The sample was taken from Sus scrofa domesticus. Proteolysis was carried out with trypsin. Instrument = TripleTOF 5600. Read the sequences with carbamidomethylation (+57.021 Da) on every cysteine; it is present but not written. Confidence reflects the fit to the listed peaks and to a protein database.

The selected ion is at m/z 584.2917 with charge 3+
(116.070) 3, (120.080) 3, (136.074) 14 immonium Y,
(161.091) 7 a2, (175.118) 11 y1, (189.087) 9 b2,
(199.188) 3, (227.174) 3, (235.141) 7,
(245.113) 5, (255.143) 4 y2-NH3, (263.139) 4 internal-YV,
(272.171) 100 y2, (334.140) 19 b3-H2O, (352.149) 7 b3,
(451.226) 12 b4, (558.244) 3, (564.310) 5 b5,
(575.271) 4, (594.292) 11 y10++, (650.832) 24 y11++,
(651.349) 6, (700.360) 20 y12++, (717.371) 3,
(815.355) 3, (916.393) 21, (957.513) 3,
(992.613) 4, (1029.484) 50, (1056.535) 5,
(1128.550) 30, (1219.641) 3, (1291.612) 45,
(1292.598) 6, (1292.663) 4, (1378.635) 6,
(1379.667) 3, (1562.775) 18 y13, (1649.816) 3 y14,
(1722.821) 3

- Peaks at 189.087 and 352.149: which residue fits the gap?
  Subtraction gives 163.062, which matches the residue mass of tyrosine (Y) (163.063).

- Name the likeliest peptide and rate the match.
  TSYVLTDRLGEEDPR
Posterior probability: 99%